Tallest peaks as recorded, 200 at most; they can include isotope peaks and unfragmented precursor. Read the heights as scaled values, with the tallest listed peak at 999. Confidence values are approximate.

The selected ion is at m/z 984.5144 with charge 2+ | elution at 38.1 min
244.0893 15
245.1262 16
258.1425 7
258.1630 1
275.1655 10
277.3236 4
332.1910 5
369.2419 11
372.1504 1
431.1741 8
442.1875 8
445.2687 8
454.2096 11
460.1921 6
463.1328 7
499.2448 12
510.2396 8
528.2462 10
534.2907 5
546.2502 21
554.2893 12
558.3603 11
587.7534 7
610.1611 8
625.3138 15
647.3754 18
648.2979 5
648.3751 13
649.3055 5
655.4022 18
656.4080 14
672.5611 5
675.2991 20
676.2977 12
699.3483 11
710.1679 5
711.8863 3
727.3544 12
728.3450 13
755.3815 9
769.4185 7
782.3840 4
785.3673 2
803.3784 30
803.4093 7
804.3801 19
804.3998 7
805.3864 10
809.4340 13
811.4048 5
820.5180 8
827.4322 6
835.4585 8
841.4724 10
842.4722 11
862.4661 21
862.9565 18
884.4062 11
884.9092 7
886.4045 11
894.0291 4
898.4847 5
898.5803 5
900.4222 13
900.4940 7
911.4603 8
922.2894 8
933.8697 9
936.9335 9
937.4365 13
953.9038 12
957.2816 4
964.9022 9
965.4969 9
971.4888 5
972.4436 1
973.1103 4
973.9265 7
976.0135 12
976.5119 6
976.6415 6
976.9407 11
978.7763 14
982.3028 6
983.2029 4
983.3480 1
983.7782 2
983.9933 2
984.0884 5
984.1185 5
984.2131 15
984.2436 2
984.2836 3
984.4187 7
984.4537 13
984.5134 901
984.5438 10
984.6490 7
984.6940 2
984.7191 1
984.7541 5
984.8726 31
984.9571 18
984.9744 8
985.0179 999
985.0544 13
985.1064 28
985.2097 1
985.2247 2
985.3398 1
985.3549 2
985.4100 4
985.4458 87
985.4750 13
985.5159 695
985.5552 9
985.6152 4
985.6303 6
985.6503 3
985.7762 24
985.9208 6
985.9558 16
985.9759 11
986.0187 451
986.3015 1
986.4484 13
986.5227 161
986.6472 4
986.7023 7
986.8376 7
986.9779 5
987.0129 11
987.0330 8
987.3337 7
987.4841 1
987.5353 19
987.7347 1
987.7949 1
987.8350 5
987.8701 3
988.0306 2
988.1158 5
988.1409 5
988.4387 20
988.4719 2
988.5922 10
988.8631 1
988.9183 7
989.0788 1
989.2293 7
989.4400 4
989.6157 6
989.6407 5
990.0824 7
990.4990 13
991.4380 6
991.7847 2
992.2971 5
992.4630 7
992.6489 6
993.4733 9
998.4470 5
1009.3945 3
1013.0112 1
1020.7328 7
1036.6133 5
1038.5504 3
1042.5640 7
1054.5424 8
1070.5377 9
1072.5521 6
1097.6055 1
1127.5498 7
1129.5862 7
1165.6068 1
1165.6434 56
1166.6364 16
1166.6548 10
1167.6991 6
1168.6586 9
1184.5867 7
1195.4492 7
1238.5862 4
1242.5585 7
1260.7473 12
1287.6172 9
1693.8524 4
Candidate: MLVSDEKPGIGGEPLLGQK
Confidence: 0.99
Calculated mass: 1967.0398 Da | Precursor mass error: -13.0 ppm | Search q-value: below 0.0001 | Residues whose order the peaks leave open: M1-L2, V3-S4, P8-I10
Assigned peaks:
| m/z | ion |
|---|---|
| 244.0893 | GGE internal |
| 245.1262 | b2 |
| 258.1425 | y2-NH3 |
| 275.1655 | y2 |
| 332.1910 | y3 |
| 431.1741 | VSDE internal |
| 445.2687 | y4 |
| 528.2462 | b5-H2O |
| 546.2502 | b5 |
| 558.3603 | y5 |
| 647.3754 | y13^2 |
| 655.4022 | y6 |
| 656.4080 | y6 M+1 |
| 675.2991 | b6 |
| 676.2977 | b6 M+1 |
| 711.8863 | y14^2 |
| 769.4185 | y15^2 |
| 785.3673 | b7-H2O |
| 803.4093 | b7 |
| 804.3998 | y16-NH3^2 |
| 841.4724 | y8 |
| 842.4722 | y8 M+1 |
| 862.4661 | y17^2 |
| 898.4847 | y9 |
| 911.4603 | b18^2 |
| 976.0135 | p-NH3^2 |
| 976.5119 | p-NH3^2 M+1 |
| 984.5134 | p^2 |
| 1070.5377 | b10 |
| 1127.5498 | b11 |
| 1165.6434 | y12 |
| 1166.6548 | y12 M+1 |
| 1184.5867 | b12 |
| 1693.8524 | b17 |

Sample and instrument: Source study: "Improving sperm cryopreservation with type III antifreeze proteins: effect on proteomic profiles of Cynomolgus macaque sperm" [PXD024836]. Proteolysis was carried out with trypsin. Acquisition was done on timsTOF Pro.